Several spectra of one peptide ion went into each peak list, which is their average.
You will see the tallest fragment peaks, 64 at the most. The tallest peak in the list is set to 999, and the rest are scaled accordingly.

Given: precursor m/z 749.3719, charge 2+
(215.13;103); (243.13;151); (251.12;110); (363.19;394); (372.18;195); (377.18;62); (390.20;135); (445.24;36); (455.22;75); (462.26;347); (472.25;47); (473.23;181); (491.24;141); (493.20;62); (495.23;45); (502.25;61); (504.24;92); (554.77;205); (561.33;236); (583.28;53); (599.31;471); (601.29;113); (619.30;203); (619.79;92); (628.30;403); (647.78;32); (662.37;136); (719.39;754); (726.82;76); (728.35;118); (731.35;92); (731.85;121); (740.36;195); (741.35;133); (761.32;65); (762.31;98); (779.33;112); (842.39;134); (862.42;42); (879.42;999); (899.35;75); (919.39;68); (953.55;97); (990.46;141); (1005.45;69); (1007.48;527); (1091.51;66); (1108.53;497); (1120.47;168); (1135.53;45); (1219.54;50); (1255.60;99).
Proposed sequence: ELFTQC[Carbamidomethyl]GTVVSTR
Estimated confidence: 99%
Other contenders: nothing close
Cleavages seen: 9 of 12
Fragment matches:
| m/z | ion |
|---|---|
| 879.42 | y8 |
| 719.39 | y7 |
| 1007.48 | y9 |
| 1108.53 | y10 |
| 628.30 | y11++ |
| 363.19 | y3 |
| 462.26 | y4 |
| 561.33 | y5 |
| 554.77 | y10++ |
| 619.30 | b5 |
| 740.36 | parent-H2O++ |
| 372.18 | b3-H2O |
| 473.23 | b4-H2O |
| 243.13 | b2 |
| 491.24 | b4 |
| 990.46 | y9-NH3 |
| 662.37 | y6 |
| 390.20 | b3 |
| 601.29 | b5-H2O |
| 779.33 | b6 |
| 215.13 | a2 |
| 1255.60 | y11 |
| 504.24 | y9++ |
| 619.79 | y11-NH3++ |
| 919.39 | b8-H2O |
| 1091.51 | y10-NH3 |
| 761.32 | b6-H2O |
| 377.18 | internal FTQ |
| 1135.53 | b10 |
| 495.23 | y9-H2O++ |
| 445.24 | y4-NH3 |

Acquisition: The specimen is from Zea mays. Fragmentation technique: CID.